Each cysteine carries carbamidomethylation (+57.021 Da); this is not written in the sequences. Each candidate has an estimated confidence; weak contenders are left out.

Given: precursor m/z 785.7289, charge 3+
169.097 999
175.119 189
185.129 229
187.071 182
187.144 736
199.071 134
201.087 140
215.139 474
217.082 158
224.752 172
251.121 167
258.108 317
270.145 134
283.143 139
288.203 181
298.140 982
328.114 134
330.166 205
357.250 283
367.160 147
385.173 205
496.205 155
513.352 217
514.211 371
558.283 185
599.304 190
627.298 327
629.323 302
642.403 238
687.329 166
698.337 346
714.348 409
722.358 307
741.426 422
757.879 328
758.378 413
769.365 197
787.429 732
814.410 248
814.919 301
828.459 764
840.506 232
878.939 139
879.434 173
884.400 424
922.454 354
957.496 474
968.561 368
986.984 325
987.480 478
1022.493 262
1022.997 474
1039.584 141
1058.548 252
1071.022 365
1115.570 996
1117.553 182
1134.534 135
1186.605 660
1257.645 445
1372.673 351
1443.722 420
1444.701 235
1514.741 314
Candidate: LTPAESELAADAAGTEGEERPIK [firm, 99%]
Modifications: none
Formula: C99H163N27O39
Theoretical neutral mass: 2354.1601 Da
Precursor mass error: +2.0 ppm
Explained intensity: 76%
Neutral mass: 2354.165 Da
Cleavage: one end was not made by the enzyme
Ions assigned: y3+ 357.250, y4+ 513.352, y7+ 828.459, y8+ 957.496, y9+ 1058.548, y10+ 1115.570, y10++ 558.283, y11+ 1186.605, y12+ 1257.645, y12++ 629.323, y13+ 1372.673, y14+ 1443.722, y14++ 722.358, y15+ 1514.741, y15++ 757.879, y16++ 814.410, y17++ 878.939, y18++ 922.454, y19++ 986.984, y20++ 1022.493, y21++ 1071.022, y21+++ 714.348, b2+ 215.139, b6+ 599.304, a2+ 187.144, internal-PA 169.097, internal-LA 185.129, internal-AD 187.071, internal-ES-H2O 199.071, internal-AE 201.087, internal-ES 217.082, internal-AAD 258.108, internal-TPA 270.145, internal-PAE 298.140, internal-SEL 330.166, internal-PAES 385.173, internal-PAESE 514.211, internal-PAESEL 627.298, y15++ 13C 758.378, y16++ 13C 814.919, y17++ 13C 879.434, y19++ 13C 987.480, y20++ 13C 1022.997

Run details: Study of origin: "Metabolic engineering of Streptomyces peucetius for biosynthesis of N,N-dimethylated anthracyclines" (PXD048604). The origin of the sample is Streptomyces peucetius subsp. caesius. Proteins were cut into peptides with trypsin. How were the spectra acquired? On Q Exactive HF, using HCD.